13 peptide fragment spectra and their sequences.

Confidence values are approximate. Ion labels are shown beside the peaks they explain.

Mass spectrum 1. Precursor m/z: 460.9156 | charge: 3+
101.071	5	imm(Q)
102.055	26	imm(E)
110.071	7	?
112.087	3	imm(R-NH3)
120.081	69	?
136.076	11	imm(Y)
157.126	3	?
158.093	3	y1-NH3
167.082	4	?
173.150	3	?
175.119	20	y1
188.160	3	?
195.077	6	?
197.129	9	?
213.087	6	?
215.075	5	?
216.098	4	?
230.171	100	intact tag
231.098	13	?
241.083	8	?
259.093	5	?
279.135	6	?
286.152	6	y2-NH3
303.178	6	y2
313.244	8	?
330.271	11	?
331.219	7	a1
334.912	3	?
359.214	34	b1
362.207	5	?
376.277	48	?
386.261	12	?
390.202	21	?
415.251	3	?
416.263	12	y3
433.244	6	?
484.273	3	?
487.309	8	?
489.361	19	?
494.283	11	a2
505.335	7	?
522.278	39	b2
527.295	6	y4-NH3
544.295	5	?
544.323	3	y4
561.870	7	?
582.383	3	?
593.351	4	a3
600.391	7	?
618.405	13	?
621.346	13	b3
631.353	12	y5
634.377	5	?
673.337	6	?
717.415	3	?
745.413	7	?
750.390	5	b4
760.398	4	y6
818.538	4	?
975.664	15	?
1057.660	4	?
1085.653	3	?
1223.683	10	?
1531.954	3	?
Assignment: (+229.16)-EYVESQLQR, probability 0.99
Error: +0.1 ppm; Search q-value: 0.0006; Protein match: Thioredoxin domain-containing protein 5 (TXNDC5, Q8NBS9); Location: 288-296

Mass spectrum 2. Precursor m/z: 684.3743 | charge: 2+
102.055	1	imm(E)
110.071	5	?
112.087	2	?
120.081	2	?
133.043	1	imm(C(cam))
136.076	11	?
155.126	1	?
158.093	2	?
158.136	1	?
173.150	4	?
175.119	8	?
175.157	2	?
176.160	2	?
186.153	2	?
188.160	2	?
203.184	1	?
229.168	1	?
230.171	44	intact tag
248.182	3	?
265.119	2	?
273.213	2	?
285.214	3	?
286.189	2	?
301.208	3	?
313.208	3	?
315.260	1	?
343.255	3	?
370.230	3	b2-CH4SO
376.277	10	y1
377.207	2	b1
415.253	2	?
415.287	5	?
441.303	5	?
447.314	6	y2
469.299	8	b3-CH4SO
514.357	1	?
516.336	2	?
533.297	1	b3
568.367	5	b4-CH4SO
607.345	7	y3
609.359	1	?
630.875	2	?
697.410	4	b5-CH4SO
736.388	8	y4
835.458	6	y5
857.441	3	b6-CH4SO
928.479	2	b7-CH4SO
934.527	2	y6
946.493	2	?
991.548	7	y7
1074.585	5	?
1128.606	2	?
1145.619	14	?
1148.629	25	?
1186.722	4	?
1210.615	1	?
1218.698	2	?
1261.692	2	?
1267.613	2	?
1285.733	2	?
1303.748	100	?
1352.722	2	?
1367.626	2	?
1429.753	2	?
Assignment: (+229.16)-M(+15.99)GVVEC(+57.02)AK(+229.16), probability 0.90
Error: -1.0 ppm; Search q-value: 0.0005; Protein match: Proliferation-associated protein 2G4 (PA2G4, Q9UQ80); Location: 291-298

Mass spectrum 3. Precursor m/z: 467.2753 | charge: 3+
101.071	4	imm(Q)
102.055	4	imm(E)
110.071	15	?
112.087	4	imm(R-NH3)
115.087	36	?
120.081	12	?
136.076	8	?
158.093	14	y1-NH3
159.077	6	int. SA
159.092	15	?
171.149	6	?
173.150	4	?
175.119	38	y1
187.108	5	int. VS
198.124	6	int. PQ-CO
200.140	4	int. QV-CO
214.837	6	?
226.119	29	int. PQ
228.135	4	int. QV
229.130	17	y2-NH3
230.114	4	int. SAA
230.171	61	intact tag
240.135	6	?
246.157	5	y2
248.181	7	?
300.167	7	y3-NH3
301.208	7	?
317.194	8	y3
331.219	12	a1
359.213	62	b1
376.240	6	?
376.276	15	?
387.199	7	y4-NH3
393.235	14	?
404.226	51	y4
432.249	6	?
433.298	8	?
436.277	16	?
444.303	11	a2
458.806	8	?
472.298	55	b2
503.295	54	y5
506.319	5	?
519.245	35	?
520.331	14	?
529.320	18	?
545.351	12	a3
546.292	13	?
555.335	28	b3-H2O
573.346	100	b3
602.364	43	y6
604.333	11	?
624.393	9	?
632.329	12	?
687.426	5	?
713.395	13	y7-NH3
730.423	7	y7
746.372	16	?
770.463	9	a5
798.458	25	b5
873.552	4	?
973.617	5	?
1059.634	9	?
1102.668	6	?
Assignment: (+229.16)-ELTPQVVSAAR, probability 0.99
Error: +0.5 ppm; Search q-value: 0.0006; Protein match: Vinculin (VCL, P18206); Location: 670-680

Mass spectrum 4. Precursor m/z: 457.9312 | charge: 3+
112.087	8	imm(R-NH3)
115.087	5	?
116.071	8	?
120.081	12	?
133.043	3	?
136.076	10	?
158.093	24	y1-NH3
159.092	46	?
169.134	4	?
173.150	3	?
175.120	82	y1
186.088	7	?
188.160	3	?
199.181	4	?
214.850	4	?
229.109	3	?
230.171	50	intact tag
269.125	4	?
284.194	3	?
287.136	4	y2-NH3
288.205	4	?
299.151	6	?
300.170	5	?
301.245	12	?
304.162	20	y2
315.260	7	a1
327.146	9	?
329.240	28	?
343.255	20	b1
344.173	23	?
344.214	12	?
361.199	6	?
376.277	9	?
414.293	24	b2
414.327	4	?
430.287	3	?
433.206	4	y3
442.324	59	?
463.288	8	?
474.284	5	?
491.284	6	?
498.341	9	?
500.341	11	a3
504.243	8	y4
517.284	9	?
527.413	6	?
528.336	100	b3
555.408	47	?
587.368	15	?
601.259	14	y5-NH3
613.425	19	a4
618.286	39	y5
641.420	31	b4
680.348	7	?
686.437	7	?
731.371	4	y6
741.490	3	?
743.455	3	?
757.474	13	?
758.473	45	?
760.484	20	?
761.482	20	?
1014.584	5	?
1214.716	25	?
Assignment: (+229.16)-LANLINAEER, probability 0.99
Error: -0.2 ppm; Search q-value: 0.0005; Protein match: DNA mismatch repair protein Msh6 (MSH6, P52701); Location: 1015-1024

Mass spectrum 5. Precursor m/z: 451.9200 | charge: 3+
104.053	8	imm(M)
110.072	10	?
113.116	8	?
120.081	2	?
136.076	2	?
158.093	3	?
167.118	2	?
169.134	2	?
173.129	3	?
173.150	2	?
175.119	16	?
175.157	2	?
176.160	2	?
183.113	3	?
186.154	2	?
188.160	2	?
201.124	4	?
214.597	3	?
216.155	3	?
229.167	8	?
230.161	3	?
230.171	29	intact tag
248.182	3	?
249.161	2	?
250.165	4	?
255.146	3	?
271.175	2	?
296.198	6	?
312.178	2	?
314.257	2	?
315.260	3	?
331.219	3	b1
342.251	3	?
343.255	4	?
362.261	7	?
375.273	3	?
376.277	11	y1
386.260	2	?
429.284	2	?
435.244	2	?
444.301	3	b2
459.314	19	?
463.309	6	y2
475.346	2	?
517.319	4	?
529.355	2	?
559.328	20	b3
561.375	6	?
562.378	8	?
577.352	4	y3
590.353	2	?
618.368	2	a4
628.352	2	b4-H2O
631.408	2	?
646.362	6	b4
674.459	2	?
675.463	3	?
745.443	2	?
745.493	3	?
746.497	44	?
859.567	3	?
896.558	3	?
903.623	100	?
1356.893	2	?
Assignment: (+229.16)-TLDSMNSK(+229.16), probability 0.90
Error: +0.5 ppm; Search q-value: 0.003; Protein match: Glycogen [starch] synthase, muscle (GYS1, P13807); Location: 90-97

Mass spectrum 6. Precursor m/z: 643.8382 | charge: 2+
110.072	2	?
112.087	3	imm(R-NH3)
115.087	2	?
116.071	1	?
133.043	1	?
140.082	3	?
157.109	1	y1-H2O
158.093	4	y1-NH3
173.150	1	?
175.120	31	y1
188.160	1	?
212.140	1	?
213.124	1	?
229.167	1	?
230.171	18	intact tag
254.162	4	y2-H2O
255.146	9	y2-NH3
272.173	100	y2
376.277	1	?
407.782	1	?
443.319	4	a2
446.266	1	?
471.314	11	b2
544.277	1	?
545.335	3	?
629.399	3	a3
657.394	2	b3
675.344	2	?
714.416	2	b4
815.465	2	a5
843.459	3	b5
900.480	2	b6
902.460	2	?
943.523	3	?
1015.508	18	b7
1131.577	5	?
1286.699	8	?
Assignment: (+42.01)-AK(+229.16)WGEGDPR, probability 0.99
Error: +0.0 ppm; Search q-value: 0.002; Protein match: Activator of 90 kDa heat shock protein ATPase homolog 1 (AHSA1, O95433); Location: 2-10

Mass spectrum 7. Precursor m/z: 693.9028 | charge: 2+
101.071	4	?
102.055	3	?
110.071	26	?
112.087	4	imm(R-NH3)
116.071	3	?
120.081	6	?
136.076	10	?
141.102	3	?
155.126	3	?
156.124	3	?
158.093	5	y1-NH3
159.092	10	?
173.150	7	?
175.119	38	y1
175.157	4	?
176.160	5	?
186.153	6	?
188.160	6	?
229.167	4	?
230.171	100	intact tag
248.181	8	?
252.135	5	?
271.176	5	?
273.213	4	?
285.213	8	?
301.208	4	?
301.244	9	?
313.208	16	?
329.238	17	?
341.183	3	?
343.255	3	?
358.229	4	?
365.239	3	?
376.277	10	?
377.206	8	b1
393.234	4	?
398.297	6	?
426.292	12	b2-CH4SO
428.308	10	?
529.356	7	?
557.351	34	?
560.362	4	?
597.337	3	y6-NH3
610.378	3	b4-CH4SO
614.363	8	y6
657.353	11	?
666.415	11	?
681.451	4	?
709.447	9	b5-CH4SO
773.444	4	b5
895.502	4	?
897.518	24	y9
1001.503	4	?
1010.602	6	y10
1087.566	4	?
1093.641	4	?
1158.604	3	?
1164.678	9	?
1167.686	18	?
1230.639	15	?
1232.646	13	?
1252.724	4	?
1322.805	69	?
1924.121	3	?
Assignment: (+229.16)-M(+15.99)LPSVPATAVR, probability 0.90
Error: +0.5 ppm; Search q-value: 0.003; Protein match: Zinc finger MYM-type protein 4 (ZMYM4, Q5VZL5); Location: 328-338

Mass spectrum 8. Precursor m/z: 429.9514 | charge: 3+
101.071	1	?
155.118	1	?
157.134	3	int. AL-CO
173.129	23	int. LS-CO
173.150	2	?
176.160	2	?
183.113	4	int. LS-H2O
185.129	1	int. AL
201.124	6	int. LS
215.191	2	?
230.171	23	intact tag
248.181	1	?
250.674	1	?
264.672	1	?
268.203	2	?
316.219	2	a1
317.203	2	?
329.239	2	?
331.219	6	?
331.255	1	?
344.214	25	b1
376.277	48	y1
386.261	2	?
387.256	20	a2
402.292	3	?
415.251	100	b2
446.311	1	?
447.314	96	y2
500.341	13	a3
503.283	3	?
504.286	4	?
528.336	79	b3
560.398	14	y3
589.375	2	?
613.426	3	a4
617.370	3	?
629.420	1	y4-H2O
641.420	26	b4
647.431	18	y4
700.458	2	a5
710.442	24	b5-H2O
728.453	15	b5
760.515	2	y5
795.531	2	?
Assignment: (+229.16)-NALLSLAK(+229.16), probability 0.99
Error: -0.3 ppm; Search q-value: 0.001; Protein match: Annexin A1 (ANXA1, P04083); Location: 178-185

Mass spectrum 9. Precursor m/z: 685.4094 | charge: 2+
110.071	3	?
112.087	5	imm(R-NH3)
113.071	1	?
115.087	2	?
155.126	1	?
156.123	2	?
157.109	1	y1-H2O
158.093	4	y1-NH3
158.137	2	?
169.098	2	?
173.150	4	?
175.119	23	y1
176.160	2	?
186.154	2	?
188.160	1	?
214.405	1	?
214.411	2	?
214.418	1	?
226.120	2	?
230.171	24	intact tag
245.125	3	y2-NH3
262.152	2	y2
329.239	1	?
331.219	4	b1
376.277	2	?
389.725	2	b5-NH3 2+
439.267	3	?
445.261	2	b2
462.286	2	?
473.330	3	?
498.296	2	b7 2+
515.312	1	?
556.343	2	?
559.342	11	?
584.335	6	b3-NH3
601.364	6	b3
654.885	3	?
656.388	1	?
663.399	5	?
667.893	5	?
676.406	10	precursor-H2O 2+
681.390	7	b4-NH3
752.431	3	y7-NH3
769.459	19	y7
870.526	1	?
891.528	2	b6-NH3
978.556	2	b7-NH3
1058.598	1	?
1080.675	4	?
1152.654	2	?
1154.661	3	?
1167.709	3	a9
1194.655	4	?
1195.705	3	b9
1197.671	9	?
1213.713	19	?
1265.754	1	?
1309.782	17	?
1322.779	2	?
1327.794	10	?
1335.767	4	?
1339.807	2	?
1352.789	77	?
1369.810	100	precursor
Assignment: (+229.16)-TNRPPLSLSR, probability 0.99
Error: +0.2 ppm; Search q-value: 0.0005; Protein match: Large ribosomal subunit protein eL18 (RPL18, Q07020); Location: 56-65

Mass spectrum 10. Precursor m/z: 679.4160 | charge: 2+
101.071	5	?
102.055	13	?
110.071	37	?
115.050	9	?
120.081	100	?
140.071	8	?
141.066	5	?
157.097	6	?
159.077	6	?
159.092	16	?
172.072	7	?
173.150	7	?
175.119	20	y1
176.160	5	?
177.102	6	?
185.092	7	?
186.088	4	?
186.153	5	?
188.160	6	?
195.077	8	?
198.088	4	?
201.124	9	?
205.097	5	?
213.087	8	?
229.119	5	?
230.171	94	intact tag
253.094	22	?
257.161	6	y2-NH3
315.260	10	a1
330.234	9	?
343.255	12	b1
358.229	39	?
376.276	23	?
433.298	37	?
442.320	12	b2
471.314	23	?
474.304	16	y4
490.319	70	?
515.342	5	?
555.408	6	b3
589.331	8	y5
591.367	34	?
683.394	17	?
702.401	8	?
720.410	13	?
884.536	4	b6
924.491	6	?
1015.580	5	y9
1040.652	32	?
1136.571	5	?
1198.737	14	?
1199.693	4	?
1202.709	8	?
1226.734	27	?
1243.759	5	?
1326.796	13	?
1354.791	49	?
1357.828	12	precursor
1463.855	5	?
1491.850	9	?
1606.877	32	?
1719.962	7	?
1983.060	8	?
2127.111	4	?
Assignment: (+229.16)-IVLVDDSIVR, probability 0.90
Error: -0.4 ppm; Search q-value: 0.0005; Protein match: Amidophosphoribosyltransferase (PPAT, Q06203); Location: 385-394

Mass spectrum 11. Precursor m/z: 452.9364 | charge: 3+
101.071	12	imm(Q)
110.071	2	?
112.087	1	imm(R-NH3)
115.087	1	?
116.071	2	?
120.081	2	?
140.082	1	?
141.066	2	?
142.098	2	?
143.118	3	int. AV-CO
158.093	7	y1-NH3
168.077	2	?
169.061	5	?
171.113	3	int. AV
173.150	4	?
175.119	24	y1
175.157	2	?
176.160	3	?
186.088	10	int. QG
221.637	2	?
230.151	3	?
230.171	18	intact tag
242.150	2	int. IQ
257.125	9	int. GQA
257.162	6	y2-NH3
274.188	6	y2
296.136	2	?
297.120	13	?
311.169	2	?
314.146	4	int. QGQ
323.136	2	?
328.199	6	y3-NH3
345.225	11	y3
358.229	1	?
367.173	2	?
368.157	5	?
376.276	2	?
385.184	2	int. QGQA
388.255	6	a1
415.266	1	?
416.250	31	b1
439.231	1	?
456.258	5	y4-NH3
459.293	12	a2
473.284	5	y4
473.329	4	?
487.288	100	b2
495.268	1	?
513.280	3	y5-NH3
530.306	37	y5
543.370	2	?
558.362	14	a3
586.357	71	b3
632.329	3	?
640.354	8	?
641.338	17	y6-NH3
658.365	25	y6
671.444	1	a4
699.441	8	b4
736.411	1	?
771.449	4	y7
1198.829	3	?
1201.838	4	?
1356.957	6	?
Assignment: (+229.16)-WAVIQGQAVR, probability 0.99
Error: -0.2 ppm; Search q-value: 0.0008; Protein match: Mitotic interactor and substrate of PLK1 (MISP, Q8IVT2); Location: 144-153

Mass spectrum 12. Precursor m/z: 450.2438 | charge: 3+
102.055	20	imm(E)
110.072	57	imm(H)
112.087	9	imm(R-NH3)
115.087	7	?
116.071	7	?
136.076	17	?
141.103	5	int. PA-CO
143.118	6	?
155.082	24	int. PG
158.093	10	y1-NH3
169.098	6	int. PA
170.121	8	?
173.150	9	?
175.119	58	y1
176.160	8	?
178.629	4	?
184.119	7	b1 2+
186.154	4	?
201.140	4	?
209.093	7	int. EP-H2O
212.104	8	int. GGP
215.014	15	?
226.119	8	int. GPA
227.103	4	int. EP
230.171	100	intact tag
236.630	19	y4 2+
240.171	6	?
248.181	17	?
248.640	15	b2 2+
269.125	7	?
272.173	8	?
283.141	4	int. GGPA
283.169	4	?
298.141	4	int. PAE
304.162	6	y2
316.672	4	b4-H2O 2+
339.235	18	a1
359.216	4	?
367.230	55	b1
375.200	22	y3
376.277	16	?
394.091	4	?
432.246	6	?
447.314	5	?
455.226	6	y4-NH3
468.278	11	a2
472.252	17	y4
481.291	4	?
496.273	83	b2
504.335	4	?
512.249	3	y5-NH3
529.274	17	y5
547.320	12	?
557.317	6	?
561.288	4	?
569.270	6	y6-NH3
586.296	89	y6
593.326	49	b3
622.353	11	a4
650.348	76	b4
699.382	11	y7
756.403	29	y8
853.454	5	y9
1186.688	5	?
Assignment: (+229.16)-HEPGLGGPAER, probability 0.99
Error: -0.2 ppm; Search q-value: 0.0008; Protein match: Telomeric repeat-binding factor 2 (TERF2, Q15554); Location: 73-83

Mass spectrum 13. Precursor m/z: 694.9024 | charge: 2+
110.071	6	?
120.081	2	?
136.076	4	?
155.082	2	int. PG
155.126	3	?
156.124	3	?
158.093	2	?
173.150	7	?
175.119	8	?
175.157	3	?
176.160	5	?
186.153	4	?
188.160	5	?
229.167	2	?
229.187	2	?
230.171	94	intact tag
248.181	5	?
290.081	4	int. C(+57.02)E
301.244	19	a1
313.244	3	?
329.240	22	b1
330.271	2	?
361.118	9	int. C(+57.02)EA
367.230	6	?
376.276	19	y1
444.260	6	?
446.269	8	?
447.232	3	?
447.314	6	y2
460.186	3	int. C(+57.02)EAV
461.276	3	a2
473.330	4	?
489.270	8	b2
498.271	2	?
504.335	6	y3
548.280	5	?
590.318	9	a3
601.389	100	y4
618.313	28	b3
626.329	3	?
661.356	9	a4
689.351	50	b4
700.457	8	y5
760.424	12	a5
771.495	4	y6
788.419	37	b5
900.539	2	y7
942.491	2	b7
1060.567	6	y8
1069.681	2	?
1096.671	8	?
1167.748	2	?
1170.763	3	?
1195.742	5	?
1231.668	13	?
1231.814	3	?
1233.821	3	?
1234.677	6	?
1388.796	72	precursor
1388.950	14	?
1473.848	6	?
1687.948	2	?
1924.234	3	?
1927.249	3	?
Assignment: (+229.16)-VC(+57.02)EAVPGAK(+229.16), probability 0.99
Error: +0.2 ppm; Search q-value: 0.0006

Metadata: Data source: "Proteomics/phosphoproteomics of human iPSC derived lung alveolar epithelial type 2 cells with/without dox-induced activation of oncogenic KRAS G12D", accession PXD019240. Origin (species): Homo sapiens. Digestion enzyme: trypsin. The data come from Q Exactive HF-X. Note that fragments of known charge are reported as if singly charged.